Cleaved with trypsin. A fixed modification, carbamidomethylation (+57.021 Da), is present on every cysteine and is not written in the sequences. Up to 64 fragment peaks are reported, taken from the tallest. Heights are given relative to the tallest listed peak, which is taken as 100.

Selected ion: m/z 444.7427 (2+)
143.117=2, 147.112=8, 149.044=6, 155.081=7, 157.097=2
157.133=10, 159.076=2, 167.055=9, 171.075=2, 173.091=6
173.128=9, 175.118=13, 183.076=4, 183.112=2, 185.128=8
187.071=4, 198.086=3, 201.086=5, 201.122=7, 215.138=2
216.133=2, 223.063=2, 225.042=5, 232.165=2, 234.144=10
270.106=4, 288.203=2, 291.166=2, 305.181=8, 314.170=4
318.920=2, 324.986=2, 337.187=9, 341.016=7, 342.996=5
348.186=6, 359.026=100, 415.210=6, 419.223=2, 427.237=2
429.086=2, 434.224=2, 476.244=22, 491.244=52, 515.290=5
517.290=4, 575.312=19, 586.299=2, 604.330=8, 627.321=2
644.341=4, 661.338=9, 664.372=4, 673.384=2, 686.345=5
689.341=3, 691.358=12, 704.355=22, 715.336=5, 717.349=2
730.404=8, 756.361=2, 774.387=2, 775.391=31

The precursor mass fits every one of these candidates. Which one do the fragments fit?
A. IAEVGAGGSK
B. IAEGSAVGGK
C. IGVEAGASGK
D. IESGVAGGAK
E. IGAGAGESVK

Answer: A
In terms of matched b and y ions, the counts are 11 for A, 7 for B, 4 for C, 2 for D and 3 for E.

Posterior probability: 0.99
Identified fragments:
y9 775.391
y8 704.355
y6 476.244
y7 575.312
a2 157.133
y2 234.144
b2 185.128
y1 147.112
y4 348.186
y8-H2O 686.345
b3 314.170
y2-H2O 216.133
y5 419.223
y3 291.166